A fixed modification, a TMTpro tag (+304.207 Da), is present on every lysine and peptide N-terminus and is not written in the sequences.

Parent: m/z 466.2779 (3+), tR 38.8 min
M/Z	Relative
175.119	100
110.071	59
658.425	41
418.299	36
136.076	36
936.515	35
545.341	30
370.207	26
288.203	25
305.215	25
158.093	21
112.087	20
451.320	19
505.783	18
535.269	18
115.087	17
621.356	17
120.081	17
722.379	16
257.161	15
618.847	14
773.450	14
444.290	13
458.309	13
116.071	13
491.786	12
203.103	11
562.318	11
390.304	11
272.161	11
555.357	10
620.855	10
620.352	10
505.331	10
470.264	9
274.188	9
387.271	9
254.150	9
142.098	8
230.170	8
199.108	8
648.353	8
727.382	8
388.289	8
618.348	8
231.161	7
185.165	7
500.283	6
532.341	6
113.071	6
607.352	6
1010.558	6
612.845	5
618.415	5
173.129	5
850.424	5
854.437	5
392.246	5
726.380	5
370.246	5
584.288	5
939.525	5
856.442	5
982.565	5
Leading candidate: RYDLSALVR 0.99
Molecular formula: C56[13C]7H106N16[15N]2O17
Theoretical neutral mass: 1395.8159 Da
Mass error: -2.9 ppm
Matched intensity: 51%
Backbone bonds with an ion: 8 of 8
Measured neutral mass: 1395.812 Da
Stretches of unproven order: none
Fragment annotation:
  112.087 Imm-R-NH3
  136.076 Imm-Y
  158.093 y1-NH3
  175.119 y1
  231.161 b1^2+
  254.150 int LSA-H2O
  257.161 y2-NH3
  272.161 int LSA
  274.188 y2
  305.215 intact tag
  370.207 b3^2+
  370.246 y3-NH3
  387.271 y3
  458.309 y4
  470.264 b5^2+
  505.783 b6^2+
  545.341 y5
  607.352 b2-NH3
  658.425 y6
  722.379 b3-NH3
  773.450 y7
  936.515 y8
  939.525 b5
  982.565 a6
  1010.558 b6

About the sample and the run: The sample was prepared from Homo sapiens. Recorded for this sample: strain: LNCaP; material: nuclear lysate. Digestion: trypsin. Fragment spectra were generated by HCD and measured on Orbitrap Exploris 480.